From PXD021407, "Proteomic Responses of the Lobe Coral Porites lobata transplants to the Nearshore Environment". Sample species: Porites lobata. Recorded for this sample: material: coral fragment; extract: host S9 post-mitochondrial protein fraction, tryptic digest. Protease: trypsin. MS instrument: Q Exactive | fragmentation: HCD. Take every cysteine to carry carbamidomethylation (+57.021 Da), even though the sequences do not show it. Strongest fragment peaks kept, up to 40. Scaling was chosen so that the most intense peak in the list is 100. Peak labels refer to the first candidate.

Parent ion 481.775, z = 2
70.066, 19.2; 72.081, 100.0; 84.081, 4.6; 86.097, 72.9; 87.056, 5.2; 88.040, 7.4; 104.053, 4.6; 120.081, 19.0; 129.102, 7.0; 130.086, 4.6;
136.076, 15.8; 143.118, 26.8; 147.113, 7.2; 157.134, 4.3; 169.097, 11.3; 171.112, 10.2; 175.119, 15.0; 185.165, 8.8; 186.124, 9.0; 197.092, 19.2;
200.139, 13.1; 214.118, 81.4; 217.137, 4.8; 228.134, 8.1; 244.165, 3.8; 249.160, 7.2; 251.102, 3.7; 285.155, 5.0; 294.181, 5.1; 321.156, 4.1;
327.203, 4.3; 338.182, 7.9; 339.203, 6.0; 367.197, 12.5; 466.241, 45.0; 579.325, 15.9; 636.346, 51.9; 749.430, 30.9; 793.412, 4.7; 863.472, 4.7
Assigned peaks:
ion	m/z
imm. V	72.08
imm. L/I	86.10
imm. N	87.06
imm. Y	136.08
int. LG-CO	143.12
int. LG	171.11
y1	175.12
a2	186.12
b2-NH3	197.09
int. NL-CO	200.14
b2	214.12
int. NL	228.13
int. NLG	285.16
y2-NH3	321.16
b3	327.20
y2	338.18
b4-NH3	367.20
y4	466.24
y5	579.33
y6	636.35
y7	749.43
y8	863.47
Call: VNLGIGAYR
Confidence: 0.99
Matched intensity: 81% | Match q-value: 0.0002 | Precursor neutral mass: 961.535 Da